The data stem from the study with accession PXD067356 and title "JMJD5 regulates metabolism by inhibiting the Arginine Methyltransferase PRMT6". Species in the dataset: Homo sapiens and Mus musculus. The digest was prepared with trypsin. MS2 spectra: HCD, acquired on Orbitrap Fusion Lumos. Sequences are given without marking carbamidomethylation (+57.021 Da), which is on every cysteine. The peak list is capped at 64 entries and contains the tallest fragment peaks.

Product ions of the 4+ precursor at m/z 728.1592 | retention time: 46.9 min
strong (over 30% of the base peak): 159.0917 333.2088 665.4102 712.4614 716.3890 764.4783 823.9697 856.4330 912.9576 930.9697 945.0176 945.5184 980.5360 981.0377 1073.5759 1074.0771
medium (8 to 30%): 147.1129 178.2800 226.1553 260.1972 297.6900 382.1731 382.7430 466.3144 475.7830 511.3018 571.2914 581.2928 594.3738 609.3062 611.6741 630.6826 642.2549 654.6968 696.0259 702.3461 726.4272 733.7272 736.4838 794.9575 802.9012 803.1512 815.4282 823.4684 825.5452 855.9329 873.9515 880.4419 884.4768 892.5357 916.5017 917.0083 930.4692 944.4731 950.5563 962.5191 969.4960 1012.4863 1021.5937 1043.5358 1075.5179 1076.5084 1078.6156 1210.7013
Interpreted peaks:
147.11	y(1)+
260.20	y(2)+
712.46	y(6)+
825.55	y(7)+
726.43	y(13)++
794.96	y(14)++
823.47	y(15)++
916.50	y(16)++
945.02	y(17)++
980.54	y(18)++
1073.58	y(19)++
466.31	b(4)+
594.37	b(5)+
297.69	b(5)++
665.41	b(6)+
333.21	b(6)++
764.48	b(7)+
382.74	b(7)++
950.56	b(8)+
475.78	b(8)++
1021.59	b(9)+
511.30	b(9)++
1078.62	b(10)+
930.47	b(17)++
736.48	a(7)+
226.16	int(PK)
159.09	Imm-W
823.97	y(15)++ M+1
917.01	y(16)++ M+1
930.97	b(17)++ M+1
945.52	y(17)++ M+1
981.04	y(18)++ M+1
1074.08	y(19)++ M+1
Peptide: RIPVQAVWAGWGHASENPKLPELLLK (0.99)
Modified residues: none; Formula: C136H213N37O34; Monoisotopic mass: 2908.6076 Da; Share of listed intensity explained: 68%; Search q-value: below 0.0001; Order taken from the database: R1-V4, A14-N17, P18-K19, P21-L24
Likely also present: DHIM[Oxidation]EIFSTYGK, charge 2, m/z 728.84; its peaks: b(5)+ 642.25, y(6)+ 702.35, y(7)+ 815.43, y(8)+ 944.47